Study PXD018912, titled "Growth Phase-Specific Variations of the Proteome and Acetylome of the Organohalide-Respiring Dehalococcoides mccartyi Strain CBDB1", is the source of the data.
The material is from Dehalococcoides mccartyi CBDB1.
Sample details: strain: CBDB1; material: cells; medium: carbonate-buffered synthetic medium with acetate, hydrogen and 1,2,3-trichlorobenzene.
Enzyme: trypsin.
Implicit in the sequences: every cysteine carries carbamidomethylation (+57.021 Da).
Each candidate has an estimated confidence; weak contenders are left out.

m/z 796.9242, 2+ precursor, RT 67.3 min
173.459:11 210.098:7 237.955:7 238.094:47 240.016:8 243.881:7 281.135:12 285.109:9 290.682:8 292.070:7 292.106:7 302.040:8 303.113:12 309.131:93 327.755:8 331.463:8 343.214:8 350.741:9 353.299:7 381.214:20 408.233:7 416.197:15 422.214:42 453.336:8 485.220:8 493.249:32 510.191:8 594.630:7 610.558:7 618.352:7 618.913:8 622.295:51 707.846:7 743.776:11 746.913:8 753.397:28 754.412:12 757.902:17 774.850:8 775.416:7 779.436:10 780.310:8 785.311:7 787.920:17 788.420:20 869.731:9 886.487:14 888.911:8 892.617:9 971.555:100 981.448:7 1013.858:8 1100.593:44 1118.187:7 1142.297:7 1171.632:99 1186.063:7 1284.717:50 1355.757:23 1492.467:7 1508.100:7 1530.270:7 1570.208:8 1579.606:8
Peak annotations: y9+ (971.555), y10+ +E (1100.593), y11+ +A (1171.632), y12+ +I (1284.717), y13+ +A (1355.757), y14++ +H (746.913), b2+ +(carb)-GH (238.094), b3+ +A (309.131), b4+ +I (422.214), b5+ +A (493.249), b6+ +E (622.295), a2+ (210.098), a3+ (281.135), precursor-H2O++ (787.920), precursor-NH3++ (788.420)
Possible peptides:
1. (carb)-GHAIAEPETLATAIR	40%